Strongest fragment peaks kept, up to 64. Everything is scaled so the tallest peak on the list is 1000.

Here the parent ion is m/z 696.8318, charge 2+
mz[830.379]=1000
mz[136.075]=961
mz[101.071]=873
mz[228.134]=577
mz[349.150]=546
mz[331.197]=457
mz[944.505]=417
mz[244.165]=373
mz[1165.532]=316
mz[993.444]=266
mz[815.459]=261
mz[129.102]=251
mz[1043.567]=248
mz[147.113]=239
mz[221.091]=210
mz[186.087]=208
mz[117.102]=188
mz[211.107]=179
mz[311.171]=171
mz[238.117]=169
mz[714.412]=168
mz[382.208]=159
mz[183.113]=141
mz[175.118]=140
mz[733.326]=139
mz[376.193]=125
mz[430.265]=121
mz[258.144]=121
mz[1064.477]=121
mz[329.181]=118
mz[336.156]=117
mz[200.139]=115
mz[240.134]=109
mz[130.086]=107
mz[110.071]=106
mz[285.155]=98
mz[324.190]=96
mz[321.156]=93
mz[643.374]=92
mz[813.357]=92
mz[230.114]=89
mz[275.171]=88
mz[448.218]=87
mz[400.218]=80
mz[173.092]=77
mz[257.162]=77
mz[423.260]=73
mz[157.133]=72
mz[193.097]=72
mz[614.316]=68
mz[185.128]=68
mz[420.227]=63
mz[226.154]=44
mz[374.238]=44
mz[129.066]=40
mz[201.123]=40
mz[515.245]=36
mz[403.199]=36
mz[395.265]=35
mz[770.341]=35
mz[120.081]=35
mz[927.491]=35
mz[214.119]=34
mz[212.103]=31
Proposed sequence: VQTAYPPMEGSGR
How sure: 99%
Chemical formula: C59H93N17O20S | Cleavages seen: 7 of 12 | Source protein: DNA/RNA-binding protein Alba-like domain-containing protein (PCOR1329_LOCUS30049, A0ABN9SJA2) | Position in protein: 127-139 | Stretches of unproven order: V1-Q2, P7-E9, G10-G12
Ion assignments:
- imm. Q, 101.07
- imm. Y, 136.08
- y1, 175.12
- a2, 200.14
- b2-NH3, 211.11
- b2, 228.13
- b3-H2O, 311.17
- b3, 329.18
- internal TAY, 336.16
- y4, 376.19
- b4-H2O, 382.21
- b4, 400.22
- y7, 733.33
- y8-NH3, 813.36
- y8, 830.38
- y9, 993.44
- y10, 1064.48
- y11, 1165.53

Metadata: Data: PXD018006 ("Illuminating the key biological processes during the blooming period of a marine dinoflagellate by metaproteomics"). The sample material stems from Prorocentrum donghaiense. Recorded for this sample: material: cells (field phytoplankton); setting: coastal sea, dinoflagellate bloom area; extract: tryptic peptides, high-pH reversed-phase fraction. The protease used was trypsin. The measurements used Q Exactive HF as the mass spectrometer and HCD for fragmentation.